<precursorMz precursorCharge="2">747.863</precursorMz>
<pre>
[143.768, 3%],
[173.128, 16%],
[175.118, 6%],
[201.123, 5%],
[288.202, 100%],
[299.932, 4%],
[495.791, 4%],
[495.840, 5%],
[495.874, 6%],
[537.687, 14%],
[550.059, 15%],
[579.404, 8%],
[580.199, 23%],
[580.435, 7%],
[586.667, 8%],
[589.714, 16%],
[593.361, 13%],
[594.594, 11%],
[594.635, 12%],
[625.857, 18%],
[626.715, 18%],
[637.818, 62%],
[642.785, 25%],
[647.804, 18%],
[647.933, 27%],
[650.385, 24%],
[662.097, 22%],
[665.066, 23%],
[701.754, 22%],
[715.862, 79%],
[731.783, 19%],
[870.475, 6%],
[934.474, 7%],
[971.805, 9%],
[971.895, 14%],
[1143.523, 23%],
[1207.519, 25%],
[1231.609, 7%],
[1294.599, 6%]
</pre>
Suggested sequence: SLGDSTNKAM(ox)ADIR
Confidence: highly likely, 90%
Elemental formula: C59H103N19O24S; Theoretical neutral mass: 1493.7144 Da; Explained intensity: 40%; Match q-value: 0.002; From protein: Uncharacterized protein (SS50377_10528, V6M798); Species: Spironucleus salmonicida; Observed mass: 1493.711 Da
Peak identities: 175.118 [y1], 288.202 [y2], 934.474 [y8], 1294.599 [y12], 647.804 [y12 2+], 201.123 [b2], 1207.519 [b12], 870.475 [y8-CH4SO], 1143.523 [b12-CH4SO], 173.128 [a2], 715.862 [p-CH4SO 2+]

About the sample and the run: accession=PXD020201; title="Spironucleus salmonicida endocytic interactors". The analysed material came from Spironucleus salmonicida. Recorded for this sample: extract: native anti-HA co-immunoprecipitation eluate. Protease: trypsin. Instrument | Orbitrap Fusion Lumos.